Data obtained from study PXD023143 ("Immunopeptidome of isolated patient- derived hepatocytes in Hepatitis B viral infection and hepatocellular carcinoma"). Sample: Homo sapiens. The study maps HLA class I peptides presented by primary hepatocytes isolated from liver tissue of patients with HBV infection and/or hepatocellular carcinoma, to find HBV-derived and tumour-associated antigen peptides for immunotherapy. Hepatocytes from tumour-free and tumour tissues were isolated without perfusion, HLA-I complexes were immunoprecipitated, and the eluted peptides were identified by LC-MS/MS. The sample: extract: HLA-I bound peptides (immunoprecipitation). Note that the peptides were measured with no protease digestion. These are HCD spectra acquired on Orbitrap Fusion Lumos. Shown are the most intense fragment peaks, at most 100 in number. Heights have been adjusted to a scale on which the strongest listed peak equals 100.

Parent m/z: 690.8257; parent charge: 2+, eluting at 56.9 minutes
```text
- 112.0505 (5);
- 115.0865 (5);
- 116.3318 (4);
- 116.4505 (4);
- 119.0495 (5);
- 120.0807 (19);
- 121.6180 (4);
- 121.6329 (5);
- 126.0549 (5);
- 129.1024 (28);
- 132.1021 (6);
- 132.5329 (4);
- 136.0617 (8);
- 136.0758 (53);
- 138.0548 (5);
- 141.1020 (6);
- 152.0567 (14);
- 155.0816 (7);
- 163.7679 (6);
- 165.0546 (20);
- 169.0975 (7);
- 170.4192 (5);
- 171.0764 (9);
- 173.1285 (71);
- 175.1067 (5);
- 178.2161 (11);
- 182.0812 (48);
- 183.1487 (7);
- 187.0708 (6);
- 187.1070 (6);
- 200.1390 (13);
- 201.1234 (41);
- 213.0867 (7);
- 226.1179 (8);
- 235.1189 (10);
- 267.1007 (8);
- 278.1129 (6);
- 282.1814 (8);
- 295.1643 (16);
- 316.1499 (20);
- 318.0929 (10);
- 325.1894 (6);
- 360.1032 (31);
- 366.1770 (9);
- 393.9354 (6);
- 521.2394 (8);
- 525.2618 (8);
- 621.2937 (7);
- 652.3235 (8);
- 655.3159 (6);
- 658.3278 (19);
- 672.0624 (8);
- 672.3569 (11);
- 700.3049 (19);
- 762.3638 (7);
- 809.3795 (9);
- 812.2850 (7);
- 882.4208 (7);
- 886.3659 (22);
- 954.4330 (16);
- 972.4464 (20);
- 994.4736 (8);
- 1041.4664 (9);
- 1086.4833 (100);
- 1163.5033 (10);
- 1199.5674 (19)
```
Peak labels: {"182.0812": "y1 +Y", "295.1643": "y2 +L", "201.1234": "b2 +SL", "316.1499": "b3 +D", "621.2937": "b6 +APH", "809.3795": "b8 +ST", "972.4464": "b9 +Y", "1086.4833": "b10 +N", "1199.5674": "b11 +L", "1163.5033": "y10-NH3", "954.4330": "b9-H2O", "173.1285": "a2", "141.1020": "internal AP-CO", "169.0975": "internal AP", "187.0708": "internal DA", "235.1189": "internal PH", "278.1129": "internal YN", "700.3049": "internal PHSTYN", "136.0758": "immonium Y"}
Leading candidate: SLDAPHSTYNLY [99%]
Modified residues: none
Elemental formula: C62H89N15O21
Monoisotopic mass: 1379.6357 Da
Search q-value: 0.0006
Precursor neutral mass: 1379.637 Da